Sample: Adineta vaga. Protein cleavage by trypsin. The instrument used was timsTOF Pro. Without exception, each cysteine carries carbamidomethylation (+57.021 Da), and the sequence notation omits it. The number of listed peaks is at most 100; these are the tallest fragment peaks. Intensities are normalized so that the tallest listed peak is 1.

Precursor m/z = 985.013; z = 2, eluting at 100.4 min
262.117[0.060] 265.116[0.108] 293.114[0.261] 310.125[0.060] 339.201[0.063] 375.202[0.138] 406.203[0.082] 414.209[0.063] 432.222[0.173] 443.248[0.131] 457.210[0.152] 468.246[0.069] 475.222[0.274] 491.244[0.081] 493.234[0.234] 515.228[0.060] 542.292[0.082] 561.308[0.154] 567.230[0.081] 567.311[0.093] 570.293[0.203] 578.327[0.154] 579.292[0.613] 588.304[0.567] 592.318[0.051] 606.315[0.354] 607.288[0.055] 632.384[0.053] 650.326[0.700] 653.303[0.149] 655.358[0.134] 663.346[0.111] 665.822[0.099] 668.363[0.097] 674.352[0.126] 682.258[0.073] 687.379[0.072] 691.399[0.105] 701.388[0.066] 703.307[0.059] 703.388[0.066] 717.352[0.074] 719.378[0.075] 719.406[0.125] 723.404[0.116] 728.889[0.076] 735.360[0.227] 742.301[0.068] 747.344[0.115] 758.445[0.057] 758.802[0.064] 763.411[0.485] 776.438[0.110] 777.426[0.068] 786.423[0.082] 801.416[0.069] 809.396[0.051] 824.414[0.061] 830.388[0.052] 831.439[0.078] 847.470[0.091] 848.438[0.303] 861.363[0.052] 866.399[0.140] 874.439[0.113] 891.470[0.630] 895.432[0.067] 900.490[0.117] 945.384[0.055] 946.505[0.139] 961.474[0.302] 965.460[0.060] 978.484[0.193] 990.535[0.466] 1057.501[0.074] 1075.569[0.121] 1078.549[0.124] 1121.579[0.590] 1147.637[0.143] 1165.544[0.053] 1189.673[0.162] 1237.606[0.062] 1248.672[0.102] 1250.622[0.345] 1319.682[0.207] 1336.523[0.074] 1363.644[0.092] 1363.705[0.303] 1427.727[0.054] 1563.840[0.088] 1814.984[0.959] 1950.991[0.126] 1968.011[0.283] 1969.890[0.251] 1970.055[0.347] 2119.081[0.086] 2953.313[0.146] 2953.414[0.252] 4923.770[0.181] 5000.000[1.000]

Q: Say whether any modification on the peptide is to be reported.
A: No, none to report.

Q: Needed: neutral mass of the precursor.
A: The value is 1968.011 Da, the product of (m/z − 1.00728) and 2.

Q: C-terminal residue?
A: It is arginine (R).

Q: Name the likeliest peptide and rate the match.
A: EYISLLEMVQLAFQER [0.99]

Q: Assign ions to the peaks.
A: 432.22: y3, 579.29: y4, 650.33: y5, 763.41: y6, 891.47: y7, 990.54: y8, 1121.58: y9, 1250.62: y10, 1363.71: y11, 1563.84: y13, 293.11: b2, 406.20: b3, 493.23: b4, 606.32: b5, 719.41: b6, 848.44: b7, 1078.55: b9, 1319.68: b11, 414.21: y3-H2O, 874.44: y7-NH3, 475.22: b4-H2O, 588.30: b5-H2O, 701.39: b6-H2O, 961.47: b8-H2O, 265.12: a2, 691.40: a6, 443.25: internal SLLE

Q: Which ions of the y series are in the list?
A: y3, y4, y5, y6, y7, y8, y9, y10, y11 and y13.